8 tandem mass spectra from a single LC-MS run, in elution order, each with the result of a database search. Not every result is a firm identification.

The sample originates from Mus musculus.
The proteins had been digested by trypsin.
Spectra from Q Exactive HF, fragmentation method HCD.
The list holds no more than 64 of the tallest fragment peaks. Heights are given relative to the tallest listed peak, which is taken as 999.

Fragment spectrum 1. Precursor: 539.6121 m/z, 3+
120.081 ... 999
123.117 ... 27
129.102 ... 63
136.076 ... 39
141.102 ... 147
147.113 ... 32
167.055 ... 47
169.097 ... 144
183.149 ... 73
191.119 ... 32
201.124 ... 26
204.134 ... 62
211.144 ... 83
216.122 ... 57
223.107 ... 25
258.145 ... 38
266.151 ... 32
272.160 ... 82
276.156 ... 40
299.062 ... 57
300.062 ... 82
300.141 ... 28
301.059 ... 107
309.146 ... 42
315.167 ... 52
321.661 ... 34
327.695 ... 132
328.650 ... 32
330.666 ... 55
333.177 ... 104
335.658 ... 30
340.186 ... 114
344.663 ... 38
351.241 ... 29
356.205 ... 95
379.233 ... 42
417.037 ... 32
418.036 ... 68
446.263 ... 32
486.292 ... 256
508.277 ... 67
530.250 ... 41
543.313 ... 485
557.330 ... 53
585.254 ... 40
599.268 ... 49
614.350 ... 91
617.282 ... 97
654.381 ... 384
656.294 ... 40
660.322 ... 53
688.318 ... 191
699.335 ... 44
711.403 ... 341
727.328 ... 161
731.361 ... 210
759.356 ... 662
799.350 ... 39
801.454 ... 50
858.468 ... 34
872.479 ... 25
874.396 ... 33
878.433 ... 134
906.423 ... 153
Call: C[Carbamidomethyl]RVNSAAFPAPIE[Carbamidomethyl]K
Chance of being right: 0.70
Identified fragments: 120.08: imm(F), 129.10: y1-18, 141.10: PA-28 internal, 147.11: y1, 169.10: PA internal, 183.15: PI-28 internal, 211.14: PI internal, 266.15: PAP internal, 272.16: y4(2+), 300.14: b5-18(2+), 309.15: b5(2+), 315.17: y2-18, 333.18: y2, 335.66: b6-18(2+), 344.66: b6(2+), 356.21: y6(2+), 379.23: PAPI internal, 446.26: y3, 530.25: b4, 543.31: y4, 599.27: b5-18, 614.35: y5, 617.28: b5, 660.32: a6, 688.32: b6, 711.40: y6, 731.36: a7, 759.36: b7, 858.47: y7, 878.43: a8, 906.42: b8

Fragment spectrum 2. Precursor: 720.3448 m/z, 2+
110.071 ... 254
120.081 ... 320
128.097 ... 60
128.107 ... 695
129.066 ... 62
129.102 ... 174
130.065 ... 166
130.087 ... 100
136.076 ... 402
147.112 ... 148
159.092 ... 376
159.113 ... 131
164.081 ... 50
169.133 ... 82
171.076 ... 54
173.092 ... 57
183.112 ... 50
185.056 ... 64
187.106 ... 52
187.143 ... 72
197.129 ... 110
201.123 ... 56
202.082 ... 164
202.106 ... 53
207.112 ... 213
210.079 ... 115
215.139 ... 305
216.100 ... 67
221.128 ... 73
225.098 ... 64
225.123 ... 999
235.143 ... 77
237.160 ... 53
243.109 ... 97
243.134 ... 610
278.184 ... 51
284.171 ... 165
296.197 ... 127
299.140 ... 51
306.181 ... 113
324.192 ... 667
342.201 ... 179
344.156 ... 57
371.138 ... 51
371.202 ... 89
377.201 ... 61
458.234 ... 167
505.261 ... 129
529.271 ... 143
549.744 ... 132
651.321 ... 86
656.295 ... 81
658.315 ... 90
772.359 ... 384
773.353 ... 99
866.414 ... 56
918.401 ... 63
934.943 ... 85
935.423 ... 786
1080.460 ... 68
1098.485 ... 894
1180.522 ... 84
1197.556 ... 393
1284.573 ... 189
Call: [Acetyl]-ISVYYNEASSHK
Chance of being right: 0.85
Identified fragments: 110.07: imm(H), 128.11: a1, 129.10: y1-18, 130.09: y1-17, 136.08: imm(Y), 147.11: y1, 159.11: SV-28 internal, 187.11: SV internal, 215.14: a2, 225.10: SH internal, 225.12: b2-18, 243.13: b2, 284.17: y2, 324.19: b3-18, 342.20: b3, 371.20: y3, 458.23: y4, 505.26: b4, 529.27: y5, 549.74: y9(2+), 658.32: y6, 772.36: y7, 918.40: y8-17, 935.42: y8, 1080.46: y9-18, 1098.49: y9, 1180.52: y10-17, 1197.56: y10, 1284.57: y11

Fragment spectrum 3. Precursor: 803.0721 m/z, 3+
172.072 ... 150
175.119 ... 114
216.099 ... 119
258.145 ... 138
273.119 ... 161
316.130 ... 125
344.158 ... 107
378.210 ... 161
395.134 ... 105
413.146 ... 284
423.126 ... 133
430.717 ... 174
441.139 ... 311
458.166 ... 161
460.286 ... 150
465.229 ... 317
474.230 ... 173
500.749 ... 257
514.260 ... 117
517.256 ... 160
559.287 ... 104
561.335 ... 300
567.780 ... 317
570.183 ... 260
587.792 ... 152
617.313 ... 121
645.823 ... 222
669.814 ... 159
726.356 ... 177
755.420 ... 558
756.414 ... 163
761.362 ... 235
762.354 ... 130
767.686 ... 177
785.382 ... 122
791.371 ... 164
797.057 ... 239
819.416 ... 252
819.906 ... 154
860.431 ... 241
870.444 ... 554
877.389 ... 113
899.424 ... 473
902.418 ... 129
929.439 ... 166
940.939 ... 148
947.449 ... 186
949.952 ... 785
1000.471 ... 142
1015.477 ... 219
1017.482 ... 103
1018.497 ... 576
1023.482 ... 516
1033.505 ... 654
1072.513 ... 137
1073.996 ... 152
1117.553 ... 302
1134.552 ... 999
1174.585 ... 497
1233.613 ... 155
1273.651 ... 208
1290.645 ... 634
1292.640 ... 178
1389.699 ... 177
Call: no reliable match

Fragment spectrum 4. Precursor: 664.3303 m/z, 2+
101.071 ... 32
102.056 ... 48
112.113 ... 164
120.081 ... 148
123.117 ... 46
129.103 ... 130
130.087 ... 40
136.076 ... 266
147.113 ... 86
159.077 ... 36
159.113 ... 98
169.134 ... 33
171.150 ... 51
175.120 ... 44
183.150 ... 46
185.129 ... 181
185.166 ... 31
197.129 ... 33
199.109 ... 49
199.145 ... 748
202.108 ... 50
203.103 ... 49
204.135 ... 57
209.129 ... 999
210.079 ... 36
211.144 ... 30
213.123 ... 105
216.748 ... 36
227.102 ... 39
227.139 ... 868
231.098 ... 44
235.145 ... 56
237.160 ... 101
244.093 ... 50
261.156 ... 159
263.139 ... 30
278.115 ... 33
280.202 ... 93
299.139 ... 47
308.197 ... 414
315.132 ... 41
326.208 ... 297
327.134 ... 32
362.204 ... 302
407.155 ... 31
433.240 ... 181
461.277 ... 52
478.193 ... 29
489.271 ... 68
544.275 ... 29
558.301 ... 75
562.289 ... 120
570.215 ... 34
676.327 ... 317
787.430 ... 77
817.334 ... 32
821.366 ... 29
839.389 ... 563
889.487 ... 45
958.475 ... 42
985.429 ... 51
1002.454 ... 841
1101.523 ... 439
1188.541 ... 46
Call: [Delta:H(2)C(2)]-ISVYYNEATGGK
Chance of being right: 0.85
Identified fragments: 102.06: imm(E), 112.11: a1, 129.10: y1-18, 130.09: y1-17, 136.08: imm(Y), 147.11: y1, 159.08: TG internal, 199.15: a2, 204.14: y2, 209.13: b2-18, 227.14: b2, 235.15: VY-28 internal, 244.09: NE internal, 261.16: y3, 263.14: VY internal, 278.12: YN internal, 299.14: YY-28 internal, 308.20: b3-18, 315.13: NEA internal, 326.21: b3, 327.13: YY internal, 362.20: y4, 407.16: YNE internal, 433.24: y5, 461.28: a4, 478.19: YNEA internal, 489.27: b4, 544.28: y6-18, 562.29: y6, 676.33: y7, 839.39: y8, 985.43: y9-17, 1002.45: y9, 1101.52: y10

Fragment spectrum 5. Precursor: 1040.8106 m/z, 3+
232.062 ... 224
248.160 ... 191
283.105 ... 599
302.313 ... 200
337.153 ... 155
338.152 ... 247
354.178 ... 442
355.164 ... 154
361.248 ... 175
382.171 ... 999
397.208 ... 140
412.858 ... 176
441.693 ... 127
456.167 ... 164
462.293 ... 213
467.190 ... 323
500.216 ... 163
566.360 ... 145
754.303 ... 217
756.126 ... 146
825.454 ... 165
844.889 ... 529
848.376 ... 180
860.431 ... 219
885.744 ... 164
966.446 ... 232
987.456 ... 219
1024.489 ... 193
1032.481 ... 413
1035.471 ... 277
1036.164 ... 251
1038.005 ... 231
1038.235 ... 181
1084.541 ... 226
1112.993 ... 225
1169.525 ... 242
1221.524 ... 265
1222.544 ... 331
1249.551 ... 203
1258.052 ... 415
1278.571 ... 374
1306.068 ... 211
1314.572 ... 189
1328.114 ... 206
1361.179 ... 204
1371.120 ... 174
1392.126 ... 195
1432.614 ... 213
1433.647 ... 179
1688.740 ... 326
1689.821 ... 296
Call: FW[Trp->Kynurenin]EVISDEHGIDPTGTYHGDSDLQLER
Chance of being right: 0.40
Identified fragments: 338.15: b2, 467.19: b3, 844.89: y15(2+), 860.43: y7, 987.46: y18(2+), 1032.48: y9, 1169.53: y21-17(2+), 1221.52: y22(2+), 1314.57: y11-18, 1392.13: y25(2+), 1432.61: b12, 1433.65: y12, 1688.74: y15

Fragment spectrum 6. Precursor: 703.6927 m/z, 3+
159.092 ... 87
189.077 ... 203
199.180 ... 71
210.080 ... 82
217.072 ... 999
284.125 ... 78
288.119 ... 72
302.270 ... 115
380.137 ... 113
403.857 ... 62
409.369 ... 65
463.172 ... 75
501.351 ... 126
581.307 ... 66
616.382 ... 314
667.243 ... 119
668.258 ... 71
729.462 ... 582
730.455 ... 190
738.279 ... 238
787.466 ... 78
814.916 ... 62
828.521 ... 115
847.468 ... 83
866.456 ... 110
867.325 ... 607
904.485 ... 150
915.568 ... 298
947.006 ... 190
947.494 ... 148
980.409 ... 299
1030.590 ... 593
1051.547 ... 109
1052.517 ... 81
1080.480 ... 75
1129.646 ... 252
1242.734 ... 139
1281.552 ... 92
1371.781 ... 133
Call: unknown

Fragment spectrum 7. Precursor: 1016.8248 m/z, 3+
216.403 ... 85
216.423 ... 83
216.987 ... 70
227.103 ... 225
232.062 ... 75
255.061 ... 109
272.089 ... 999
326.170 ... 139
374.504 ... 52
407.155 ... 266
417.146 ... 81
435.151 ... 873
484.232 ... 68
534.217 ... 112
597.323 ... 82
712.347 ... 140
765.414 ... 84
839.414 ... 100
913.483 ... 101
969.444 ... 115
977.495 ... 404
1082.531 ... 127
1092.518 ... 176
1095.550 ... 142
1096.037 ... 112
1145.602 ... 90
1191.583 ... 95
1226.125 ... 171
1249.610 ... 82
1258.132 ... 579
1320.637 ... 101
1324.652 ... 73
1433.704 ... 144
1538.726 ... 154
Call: [Acetyl]-DNYVPEVSALDQEIIEVDPDTKEM[Oxidation]LK
Chance of being right: 0.35
Identified fragments: 227.10: PE internal, 255.06: b2-17, 272.09: b2, 326.17: VPE internal, 407.16: a3, 417.15: b3-18, 435.15: b3, 534.22: b4, 597.32: PEVSAL internal, 765.41: y6, 977.50: y8, 1092.52: y9, 1095.55: y19(2+), 1191.58: y10, 1226.13: y22-64(2+), 1249.61: y22-17(2+), 1258.13: y22(2+), 1320.64: y11, 1433.70: y12

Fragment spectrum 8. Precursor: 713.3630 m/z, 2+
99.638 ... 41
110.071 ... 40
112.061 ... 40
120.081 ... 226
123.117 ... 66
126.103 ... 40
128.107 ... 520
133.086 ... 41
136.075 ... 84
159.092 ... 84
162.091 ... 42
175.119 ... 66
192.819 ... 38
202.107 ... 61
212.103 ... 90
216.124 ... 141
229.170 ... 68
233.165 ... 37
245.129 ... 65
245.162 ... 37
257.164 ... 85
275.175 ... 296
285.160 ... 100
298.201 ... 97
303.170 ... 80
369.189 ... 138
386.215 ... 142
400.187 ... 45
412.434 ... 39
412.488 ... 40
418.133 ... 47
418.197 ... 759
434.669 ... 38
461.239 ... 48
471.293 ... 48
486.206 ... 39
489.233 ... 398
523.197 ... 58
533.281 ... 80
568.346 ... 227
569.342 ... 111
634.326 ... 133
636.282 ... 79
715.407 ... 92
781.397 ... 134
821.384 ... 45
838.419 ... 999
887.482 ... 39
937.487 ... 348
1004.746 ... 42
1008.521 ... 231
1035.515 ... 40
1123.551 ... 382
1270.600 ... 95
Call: [Acetyl]-IFDAVGFTFPNR
Chance of being right: 0.85
Identified fragments: 120.08: imm(F), 128.11: a1, 175.12: y1, 212.10: PN internal, 245.13: FP internal, 275.18: a2, 285.16: b2-18, 303.17: b2, 369.19: y3-17, 386.22: y3, 400.19: b3-18, 418.20: b3, 461.24: a4, 489.23: b4, 533.28: y4, 634.33: y5, 781.40: y6, 821.38: y7-17, 838.42: y7, 937.49: y8, 1008.52: y9, 1123.55: y10